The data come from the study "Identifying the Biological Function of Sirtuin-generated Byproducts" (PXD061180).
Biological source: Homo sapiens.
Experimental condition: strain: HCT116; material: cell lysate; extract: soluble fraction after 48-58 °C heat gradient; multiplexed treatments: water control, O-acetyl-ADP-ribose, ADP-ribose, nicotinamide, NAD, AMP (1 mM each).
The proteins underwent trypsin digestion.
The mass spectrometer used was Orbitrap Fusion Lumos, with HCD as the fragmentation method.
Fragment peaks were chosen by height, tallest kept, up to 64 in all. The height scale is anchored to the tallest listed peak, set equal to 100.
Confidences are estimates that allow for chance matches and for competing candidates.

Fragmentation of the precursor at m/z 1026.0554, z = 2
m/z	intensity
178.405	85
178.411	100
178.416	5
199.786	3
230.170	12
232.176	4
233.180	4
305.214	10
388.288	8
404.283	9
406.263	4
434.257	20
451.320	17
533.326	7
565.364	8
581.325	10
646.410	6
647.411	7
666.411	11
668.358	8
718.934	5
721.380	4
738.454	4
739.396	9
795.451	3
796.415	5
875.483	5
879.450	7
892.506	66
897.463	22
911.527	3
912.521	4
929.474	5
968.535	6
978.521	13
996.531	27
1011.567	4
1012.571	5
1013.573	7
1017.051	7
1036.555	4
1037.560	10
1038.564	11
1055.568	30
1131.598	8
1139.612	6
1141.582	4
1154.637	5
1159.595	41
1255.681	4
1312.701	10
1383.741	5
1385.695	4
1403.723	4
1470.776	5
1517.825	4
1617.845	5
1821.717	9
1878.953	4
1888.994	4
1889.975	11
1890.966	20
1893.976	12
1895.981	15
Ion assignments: whole tag (305.21), a1 (406.26), b1 (434.26), y1 (451.32), y2 (565.36), b2 (581.33), y3 (666.41), b3 (668.36), b4-H2O (721.38), b4 (739.40), y4 (795.45), b5 (796.42), y5-NH3 (875.48), b6-H2O (879.45), y5 (892.51), b6 (897.46), a7 (968.54), b7-H2O (978.52), b7 (996.53), p-H2O++ (1017.05), y6-H2O (1037.56), y6-H2O isotope (1038.56), y6 (1055.57), a8 (1131.60), b8-H2O (1141.58), y7 (1154.64), b8 (1159.60), y8 (1255.68), y9 (1312.70), y10 (1383.74), b10 (1385.70), y11 (1470.78), y12 (1617.85)
Peptide: [+304.2071]-EFSAGTVYPETNK[+304.2071], almost certain, 99%
Modified residues: a TMTpro tag on the N-terminus and a TMTpro tag on K13 | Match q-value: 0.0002 | Protein match: NEDD4-binding protein 1 (N4BP1, O75113) | Position in protein: 396-408 | Organism: Homo sapiens | Order not fixed by the main ion series: none